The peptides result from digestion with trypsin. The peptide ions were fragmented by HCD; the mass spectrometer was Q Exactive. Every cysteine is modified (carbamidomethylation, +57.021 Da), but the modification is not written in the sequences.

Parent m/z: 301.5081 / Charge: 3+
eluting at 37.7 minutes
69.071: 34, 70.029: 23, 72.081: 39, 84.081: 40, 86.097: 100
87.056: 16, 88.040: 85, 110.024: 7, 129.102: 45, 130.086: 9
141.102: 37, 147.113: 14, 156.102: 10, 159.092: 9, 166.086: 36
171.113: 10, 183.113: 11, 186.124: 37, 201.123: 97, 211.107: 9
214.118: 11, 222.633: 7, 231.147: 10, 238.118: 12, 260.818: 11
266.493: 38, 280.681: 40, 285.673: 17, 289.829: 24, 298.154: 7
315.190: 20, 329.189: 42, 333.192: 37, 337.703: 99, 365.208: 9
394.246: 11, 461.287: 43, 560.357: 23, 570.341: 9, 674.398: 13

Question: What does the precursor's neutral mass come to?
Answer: 901.502 Da [(m/z − 1.00728) × 3].

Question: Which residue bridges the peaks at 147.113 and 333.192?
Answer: With a residue mass of 186.079, tryptophan (W) matches the gap of 186.079.

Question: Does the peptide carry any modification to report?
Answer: Nope.

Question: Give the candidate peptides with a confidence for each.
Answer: DINVKWK
Confidence: 0.99

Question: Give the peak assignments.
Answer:
- 72.081: imm V
- 84.081: imm K-NH3
- 86.097: imm L/I
- 87.056: imm N
- 88.040: a1
- 129.102: y1-H2O
- 130.086: y1-NH3
- 147.113: y1
- 159.092: imm W
- 186.124: internal NV-CO
- 201.123: a2
- 211.107: b2-H2O
- 214.118: internal NV
- 222.633: y3-NH3 2+
- 231.147: y3 2+
- 280.681: y4 2+
- 329.189: y5-NH3 2+
- 333.192: y2
- 337.703: y5 2+
- 394.246: y6 2+
- 461.287: y3
- 560.357: y4
- 674.398: y5

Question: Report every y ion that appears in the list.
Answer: y1, y2, y3, y4, y5 and y6.

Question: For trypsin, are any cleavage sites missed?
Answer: The number of missed sites is 1: after K5.